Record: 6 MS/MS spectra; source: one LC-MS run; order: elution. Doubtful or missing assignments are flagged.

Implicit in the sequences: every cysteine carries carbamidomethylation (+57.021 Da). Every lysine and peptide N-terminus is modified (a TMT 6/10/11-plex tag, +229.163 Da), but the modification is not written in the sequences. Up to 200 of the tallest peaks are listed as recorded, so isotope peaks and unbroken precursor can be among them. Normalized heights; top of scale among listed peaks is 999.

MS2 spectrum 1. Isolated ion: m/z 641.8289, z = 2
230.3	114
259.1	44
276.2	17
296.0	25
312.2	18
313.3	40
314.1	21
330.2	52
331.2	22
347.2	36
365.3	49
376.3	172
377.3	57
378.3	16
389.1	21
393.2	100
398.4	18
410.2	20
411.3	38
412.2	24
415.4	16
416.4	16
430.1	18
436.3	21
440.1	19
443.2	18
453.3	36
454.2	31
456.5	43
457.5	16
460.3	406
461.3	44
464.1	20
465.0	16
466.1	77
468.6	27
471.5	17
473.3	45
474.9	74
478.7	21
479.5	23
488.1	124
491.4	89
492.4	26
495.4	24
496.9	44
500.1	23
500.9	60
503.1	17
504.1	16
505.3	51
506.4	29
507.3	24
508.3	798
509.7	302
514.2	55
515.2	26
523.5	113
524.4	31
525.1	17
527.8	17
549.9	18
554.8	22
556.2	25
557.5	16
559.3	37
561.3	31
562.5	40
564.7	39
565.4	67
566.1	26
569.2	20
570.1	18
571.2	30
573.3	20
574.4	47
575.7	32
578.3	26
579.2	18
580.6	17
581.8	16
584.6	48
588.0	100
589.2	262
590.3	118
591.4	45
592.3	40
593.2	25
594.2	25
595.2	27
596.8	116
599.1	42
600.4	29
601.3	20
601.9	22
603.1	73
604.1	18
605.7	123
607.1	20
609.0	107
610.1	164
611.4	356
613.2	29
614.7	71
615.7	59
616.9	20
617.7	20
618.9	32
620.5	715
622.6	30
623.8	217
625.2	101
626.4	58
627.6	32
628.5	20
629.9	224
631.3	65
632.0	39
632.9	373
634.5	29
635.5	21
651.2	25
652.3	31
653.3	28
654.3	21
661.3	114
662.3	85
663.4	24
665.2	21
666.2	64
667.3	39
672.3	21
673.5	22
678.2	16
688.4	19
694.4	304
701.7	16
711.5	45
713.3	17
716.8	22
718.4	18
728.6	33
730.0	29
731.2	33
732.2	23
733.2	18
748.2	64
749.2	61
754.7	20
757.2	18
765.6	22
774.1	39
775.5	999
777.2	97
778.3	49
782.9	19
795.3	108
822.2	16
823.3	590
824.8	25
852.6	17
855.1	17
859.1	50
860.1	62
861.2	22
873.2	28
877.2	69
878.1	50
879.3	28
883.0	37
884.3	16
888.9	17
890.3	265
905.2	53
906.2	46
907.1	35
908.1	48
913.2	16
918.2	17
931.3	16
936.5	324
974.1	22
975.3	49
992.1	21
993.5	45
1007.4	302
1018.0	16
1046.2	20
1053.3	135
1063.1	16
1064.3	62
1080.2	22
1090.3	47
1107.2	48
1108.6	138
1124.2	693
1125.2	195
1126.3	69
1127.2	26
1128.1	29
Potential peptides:
1. YDGEEIATR [firm, 99%]
Modifications: only the fixed ones
Precursor mass error: +2.2 ppm
Intensity explained: 35%
Bonds covered: 8 of 8
Peak assignments: y3 at 347.2; y4 at 460.3; y5 at 589.2; y7 at 775.5; y8 at 890.3; b1 at 393.2; b2 at 508.3; b3 at 565.4; b4 at 694.4; b5 at 823.3; b6 at 936.5; b7 at 1007.4; b8 at 1108.6; a1 at 365.3; p-H2O 2+ at 632.9; y4 isotope at 461.3; y5 isotope at 590.3

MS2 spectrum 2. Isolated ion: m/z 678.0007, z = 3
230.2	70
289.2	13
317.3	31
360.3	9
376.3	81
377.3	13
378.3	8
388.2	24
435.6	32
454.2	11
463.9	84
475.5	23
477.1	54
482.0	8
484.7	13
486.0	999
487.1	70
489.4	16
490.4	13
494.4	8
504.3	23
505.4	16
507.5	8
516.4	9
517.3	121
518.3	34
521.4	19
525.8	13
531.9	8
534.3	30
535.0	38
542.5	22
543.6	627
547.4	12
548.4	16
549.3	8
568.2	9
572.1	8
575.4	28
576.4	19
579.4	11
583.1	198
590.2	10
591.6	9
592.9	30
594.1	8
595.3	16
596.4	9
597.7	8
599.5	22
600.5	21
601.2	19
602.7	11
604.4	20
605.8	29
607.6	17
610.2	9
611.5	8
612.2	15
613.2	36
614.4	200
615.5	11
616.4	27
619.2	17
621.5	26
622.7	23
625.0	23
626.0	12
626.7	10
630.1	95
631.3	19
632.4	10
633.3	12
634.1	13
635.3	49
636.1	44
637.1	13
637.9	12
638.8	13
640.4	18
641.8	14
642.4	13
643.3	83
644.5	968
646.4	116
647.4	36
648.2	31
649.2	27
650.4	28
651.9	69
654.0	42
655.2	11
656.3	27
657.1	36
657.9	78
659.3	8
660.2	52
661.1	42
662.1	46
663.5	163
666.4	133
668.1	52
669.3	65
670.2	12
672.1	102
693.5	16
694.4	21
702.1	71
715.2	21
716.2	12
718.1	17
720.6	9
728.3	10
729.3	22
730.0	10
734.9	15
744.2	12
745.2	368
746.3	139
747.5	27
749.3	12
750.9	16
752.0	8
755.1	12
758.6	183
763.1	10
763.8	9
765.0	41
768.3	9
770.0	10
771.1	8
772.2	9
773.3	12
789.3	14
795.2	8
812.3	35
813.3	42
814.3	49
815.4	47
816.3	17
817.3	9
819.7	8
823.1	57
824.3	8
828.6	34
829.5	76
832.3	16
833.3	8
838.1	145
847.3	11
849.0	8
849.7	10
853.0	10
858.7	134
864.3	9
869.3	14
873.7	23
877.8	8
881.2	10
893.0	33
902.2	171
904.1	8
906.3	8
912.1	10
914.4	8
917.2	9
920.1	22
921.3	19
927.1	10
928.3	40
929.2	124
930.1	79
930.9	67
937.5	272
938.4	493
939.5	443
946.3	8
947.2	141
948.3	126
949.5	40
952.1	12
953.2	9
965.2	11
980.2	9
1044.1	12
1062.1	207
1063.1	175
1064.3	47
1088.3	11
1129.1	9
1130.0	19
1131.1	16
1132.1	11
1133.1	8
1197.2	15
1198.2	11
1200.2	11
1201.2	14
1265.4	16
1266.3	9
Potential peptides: unidentified

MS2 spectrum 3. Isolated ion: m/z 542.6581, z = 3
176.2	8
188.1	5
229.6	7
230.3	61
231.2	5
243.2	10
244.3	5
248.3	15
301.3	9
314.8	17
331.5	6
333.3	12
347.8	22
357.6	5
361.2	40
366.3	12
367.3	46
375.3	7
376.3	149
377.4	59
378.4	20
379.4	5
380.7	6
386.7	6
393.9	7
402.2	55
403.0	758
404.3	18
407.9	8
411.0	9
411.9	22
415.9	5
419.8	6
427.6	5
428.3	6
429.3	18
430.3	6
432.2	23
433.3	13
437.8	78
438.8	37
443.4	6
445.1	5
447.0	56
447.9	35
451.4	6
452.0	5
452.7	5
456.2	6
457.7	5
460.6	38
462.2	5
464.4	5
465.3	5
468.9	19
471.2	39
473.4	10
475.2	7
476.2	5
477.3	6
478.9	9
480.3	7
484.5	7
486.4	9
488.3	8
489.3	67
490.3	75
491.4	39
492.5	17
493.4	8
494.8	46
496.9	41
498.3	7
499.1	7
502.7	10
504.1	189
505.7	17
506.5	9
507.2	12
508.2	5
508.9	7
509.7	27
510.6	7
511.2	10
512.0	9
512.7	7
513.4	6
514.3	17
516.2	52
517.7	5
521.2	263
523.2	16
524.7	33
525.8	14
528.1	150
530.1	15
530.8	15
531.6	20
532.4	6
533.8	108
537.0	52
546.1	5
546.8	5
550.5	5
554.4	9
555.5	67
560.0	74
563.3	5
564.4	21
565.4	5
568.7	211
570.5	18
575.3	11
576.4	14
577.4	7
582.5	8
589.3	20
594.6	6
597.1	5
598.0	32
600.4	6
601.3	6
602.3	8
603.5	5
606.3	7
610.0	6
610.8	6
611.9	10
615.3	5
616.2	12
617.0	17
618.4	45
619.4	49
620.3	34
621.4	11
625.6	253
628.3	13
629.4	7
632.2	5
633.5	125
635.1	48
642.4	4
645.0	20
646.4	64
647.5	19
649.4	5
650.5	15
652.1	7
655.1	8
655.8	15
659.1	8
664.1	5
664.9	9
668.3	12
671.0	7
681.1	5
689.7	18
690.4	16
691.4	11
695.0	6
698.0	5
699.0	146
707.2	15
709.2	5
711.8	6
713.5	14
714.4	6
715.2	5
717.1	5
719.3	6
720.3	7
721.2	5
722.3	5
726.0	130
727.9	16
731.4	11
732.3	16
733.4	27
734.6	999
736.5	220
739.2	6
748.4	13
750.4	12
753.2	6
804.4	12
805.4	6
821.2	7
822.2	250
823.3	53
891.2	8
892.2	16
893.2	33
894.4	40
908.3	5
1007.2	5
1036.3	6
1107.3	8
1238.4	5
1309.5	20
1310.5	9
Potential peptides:
1. REGIHANEIK with an M+1 precursor [good, 95%]
Modifications: only the fixed ones
Intensity explained: 19%
Bonds covered: 4 of 9
Peak assignments: y1 at 376.3; y2 at 489.3; y3 at 618.4; y5 2+ at 402.2; b5 at 822.2; b5 2+ at 411.9; b7 2+ at 504.1; b8 2+ at 568.7; b9 2+ at 625.6; b5 isotope at 823.3

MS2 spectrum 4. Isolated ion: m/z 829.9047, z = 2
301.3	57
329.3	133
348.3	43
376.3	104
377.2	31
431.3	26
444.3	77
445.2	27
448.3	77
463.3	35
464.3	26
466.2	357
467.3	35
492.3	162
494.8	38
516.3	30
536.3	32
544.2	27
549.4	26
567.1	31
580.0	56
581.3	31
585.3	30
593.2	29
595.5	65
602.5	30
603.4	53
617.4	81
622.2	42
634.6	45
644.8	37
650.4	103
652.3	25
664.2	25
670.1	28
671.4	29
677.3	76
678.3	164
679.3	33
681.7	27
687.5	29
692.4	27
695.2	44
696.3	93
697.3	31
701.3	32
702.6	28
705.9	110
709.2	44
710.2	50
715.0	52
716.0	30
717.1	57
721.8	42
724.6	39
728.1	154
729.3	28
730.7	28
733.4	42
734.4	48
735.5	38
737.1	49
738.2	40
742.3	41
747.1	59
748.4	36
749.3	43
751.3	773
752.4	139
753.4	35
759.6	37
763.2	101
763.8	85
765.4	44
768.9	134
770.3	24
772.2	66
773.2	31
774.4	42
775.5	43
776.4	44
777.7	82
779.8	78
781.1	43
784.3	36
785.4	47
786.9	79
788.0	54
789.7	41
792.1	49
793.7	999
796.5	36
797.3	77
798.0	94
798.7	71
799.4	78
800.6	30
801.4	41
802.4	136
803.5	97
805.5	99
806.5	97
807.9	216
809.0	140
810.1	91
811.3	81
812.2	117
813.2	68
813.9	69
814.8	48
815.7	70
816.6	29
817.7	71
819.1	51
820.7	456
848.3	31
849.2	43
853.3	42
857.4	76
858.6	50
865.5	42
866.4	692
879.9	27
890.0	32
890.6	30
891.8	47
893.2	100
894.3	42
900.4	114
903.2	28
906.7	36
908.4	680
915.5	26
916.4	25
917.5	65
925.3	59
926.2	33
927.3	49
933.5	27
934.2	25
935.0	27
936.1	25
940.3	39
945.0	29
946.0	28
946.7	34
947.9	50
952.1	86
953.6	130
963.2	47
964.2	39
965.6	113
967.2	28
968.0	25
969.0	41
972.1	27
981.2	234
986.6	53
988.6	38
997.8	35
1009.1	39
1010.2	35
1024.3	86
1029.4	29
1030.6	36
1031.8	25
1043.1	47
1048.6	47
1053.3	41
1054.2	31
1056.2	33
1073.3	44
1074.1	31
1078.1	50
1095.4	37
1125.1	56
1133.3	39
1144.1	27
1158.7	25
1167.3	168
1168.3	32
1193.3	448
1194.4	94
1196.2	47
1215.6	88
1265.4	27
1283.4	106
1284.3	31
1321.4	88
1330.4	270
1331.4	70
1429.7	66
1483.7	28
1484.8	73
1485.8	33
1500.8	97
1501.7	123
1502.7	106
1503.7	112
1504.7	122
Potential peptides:
1. VYWN(+0.98)DGLDQYR [firm, 99%]
Modifications: deamidation on N4
Precursor mass error: +0.6 ppm
Intensity explained: 41%
Bonds covered: 7 of 10
Peak assignments: y3 at 466.2; y6 at 751.3; y6 2+ at 376.3; y7 at 866.4; y8 at 981.2; y9 at 1167.3; y10 at 1330.4; b1 at 329.3; b2 at 492.3; b3 at 678.3; b4 at 793.7; b5 at 908.4; b6 at 965.6; b8 at 1193.3; b4-NH3 at 776.4; a1 at 301.3; a3 at 650.4; p-H2O 2+ at 820.7; y3 isotope at 467.3; b3 isotope at 679.3; y6 isotope at 752.4; y9 isotope at 1168.3; b8 isotope at 1194.4; y10 isotope at 1331.4

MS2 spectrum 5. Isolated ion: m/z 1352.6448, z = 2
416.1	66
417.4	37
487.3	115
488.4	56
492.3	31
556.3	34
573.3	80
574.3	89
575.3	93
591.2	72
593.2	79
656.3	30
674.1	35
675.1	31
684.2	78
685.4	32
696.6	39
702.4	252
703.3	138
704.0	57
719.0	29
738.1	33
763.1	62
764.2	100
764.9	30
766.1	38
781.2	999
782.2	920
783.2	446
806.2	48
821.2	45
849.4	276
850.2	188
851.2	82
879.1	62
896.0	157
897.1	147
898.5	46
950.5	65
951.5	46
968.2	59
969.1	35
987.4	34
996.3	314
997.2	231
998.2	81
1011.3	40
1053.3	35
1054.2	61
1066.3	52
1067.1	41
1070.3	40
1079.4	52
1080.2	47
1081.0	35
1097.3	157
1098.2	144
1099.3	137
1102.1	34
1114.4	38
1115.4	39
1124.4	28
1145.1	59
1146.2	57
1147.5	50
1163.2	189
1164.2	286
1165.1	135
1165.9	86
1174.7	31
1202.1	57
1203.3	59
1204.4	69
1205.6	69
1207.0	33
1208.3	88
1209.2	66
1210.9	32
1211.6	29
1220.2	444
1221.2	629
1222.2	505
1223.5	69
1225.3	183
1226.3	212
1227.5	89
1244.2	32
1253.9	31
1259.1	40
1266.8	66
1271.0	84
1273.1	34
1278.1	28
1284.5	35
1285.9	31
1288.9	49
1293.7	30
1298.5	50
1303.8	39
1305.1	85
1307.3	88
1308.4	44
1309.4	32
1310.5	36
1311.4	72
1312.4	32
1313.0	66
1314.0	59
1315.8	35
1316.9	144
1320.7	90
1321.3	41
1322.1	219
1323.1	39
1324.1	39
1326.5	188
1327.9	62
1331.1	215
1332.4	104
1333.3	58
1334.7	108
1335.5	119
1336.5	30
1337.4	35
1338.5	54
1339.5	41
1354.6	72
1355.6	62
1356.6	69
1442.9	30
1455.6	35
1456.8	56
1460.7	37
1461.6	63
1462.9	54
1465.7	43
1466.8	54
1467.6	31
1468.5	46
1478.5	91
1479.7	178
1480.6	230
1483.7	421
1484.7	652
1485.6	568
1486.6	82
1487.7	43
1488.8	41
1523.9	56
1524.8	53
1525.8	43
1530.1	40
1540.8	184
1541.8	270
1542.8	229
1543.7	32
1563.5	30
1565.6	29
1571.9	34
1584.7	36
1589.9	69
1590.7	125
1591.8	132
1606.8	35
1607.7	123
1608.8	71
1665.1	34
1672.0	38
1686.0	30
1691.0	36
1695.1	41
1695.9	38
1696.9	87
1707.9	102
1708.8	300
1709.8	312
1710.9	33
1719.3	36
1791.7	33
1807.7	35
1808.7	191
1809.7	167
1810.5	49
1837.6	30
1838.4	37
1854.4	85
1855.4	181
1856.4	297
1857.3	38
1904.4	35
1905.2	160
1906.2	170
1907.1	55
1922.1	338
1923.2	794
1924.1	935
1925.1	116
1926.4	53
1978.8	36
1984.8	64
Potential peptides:
1. SVASQFFTQ(+0.98)EEGPGIDGMTTSER [tentative, 60%]
2. SVASQFFTQEEGPGIDGMTTSER with an M+1 precursor [speculative, 30%]
Either deamidation, or the instrument picked a heavier isotope.
Peak assignments under the best match: y4 at 492.3; y5 at 593.2; y7 at 781.2; y12 at 1220.2; y14 at 1478.5; y15 at 1607.7; y16 at 1708.8; b2 at 416.1; b3 at 487.3; b4 at 574.3; b5 at 702.4; b6 at 849.4; b7 at 996.3; b11 at 1484.7; b12 at 1541.8; b15 at 1808.7; y5-H2O at 575.3; y14-H2O at 1460.7; y14-NH3 at 1461.6; y15-NH3 at 1590.7; b4-H2O at 556.3; b10-NH3 at 1338.5; b11-H2O at 1466.8; b5 isotope at 703.3; b6 isotope at 850.2; b7 isotope at 997.2; b10-NH3 isotope at 1339.5; b11 isotope at 1485.6; b12 isotope at 1542.8; y15-NH3 isotope at 1591.8; y15 isotope at 1608.8; y16 isotope at 1709.8; b15 isotope at 1809.7

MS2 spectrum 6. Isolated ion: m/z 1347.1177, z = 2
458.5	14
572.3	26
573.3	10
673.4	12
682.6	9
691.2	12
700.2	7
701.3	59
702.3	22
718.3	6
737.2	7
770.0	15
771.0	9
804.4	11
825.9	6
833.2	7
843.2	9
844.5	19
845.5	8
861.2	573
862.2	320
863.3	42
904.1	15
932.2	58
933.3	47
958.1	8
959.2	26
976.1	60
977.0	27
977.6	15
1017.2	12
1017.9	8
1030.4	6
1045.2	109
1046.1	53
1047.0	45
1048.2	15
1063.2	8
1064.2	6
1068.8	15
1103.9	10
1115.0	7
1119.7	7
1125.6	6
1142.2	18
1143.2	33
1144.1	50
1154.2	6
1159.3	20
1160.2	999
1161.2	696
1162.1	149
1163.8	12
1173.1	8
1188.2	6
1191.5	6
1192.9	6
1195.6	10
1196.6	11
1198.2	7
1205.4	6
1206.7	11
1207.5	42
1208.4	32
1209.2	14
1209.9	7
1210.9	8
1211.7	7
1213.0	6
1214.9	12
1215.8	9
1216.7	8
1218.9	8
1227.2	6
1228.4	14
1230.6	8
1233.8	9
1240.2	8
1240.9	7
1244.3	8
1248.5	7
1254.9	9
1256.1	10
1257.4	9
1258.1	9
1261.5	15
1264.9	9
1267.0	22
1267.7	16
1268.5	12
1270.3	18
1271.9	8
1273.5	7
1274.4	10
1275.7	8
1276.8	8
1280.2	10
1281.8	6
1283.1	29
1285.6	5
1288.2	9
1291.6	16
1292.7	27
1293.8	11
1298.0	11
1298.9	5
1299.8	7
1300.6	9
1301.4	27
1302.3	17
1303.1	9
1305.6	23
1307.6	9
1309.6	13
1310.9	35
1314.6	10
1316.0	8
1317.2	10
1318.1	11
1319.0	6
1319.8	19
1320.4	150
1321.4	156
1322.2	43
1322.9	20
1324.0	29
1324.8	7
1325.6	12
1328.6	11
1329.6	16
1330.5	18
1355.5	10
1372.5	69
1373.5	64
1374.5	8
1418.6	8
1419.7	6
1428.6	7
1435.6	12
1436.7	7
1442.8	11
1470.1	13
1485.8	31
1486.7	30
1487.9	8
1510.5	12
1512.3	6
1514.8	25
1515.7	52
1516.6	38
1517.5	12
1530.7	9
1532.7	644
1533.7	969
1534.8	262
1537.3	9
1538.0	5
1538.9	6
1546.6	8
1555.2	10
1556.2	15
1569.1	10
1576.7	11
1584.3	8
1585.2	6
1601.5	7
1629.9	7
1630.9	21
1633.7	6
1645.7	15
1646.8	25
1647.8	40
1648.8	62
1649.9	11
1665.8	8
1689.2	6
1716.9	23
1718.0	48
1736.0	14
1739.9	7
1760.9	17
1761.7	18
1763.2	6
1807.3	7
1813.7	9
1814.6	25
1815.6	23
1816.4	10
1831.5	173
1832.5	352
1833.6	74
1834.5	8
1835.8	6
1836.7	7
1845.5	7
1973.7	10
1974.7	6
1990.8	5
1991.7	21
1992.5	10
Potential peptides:
1. DINECALDPDICAN(+0.98)GICENLR with an M+1 precursor [good, 90%]
Modifications: deamidation on N14
Intensity explained: 48%
Bonds covered: 8 of 20
Peak assignments: y8 at 976.1; y10 at 1207.5; y11 at 1320.4; y13 at 1532.7; y17 at 1991.7; b3 at 572.3; b4 at 701.3; b6 at 932.2; b7 at 1045.2; b8 at 1160.2; b10 at 1372.5; y8-NH3 at 959.2; b8-NH3 at 1143.2; y7 or b5 at 861.2; y16 or b14 at 1831.5; b3 isotope at 573.3; b4 isotope at 702.3; y8 isotope at 977.0; b7 isotope at 1046.1; b8 isotope at 1161.2; y10 isotope at 1208.4; y11 isotope at 1321.4; b10 isotope at 1373.5; y17 isotope at 1992.5

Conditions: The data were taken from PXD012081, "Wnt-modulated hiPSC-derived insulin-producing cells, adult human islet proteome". The material is from Homo sapiens. Cleaved with trypsin. For these measurements the instrument was Orbitrap Fusion and fragmentation was done by CID. The fragment scans are low resolution (about ±0.5 m/z).